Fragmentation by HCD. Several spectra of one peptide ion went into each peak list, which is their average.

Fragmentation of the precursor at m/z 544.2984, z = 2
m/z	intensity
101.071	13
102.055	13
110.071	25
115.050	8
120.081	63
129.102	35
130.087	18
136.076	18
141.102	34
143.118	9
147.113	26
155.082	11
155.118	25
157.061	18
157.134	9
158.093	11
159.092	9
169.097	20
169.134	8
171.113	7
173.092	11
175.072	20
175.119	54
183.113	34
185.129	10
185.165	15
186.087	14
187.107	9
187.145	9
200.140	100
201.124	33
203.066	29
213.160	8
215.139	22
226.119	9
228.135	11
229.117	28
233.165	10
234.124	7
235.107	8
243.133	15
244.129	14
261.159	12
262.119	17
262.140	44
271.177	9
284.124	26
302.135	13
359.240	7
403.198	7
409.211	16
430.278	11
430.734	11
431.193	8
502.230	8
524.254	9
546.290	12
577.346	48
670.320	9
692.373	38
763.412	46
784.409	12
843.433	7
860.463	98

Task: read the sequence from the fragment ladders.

Precursor (2+) at m/z 544.2984: neutral mass 1086.582 Da.

From the C-terminus, the y series, with water plus one proton (19.018) as its origin:
y1 175.119: +156.101 = R
y3 359.240: +184.121 = a mass that would fit A + L/I
y4 430.278: +71.038 = A
y5 577.346: +147.068 = F
y6 692.373: +115.027 = D
y7 763.412: +71.039 = A
y8 860.463: +97.051 = P
Taking the last y ion from MH+ leaves 227.13 = a mass that would fit A + R, or L/I + N, or Q + V

That gives (227.13 Da)PADFA(184.121 Da)R; these steps do not settle the rest.

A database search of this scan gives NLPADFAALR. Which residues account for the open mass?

227.13 Da is NL, whose residues add up to 227.127.
184.121 Da is AL, whose residues add up to 184.121.
Calculated mass 1086.582 Da; observed 1086.582 Da.

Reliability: 0.99
Fragment annotation: y1 +R = 175.119, y3 +AL = 359.240, y4 +A = 430.278, y5 +F = 577.346, y6 +D = 692.373, y7 +A = 763.412, y8 +P = 860.463, y8++ = 430.734, b2 +NL = 228.135, y1-NH3 = 158.093, y2-NH3 = 271.177, y8-NH3 = 843.433, a2 = 200.140, internal PAD = 284.124, internal PADF = 431.193, internal PADFA = 502.230, Imm-F = 120.081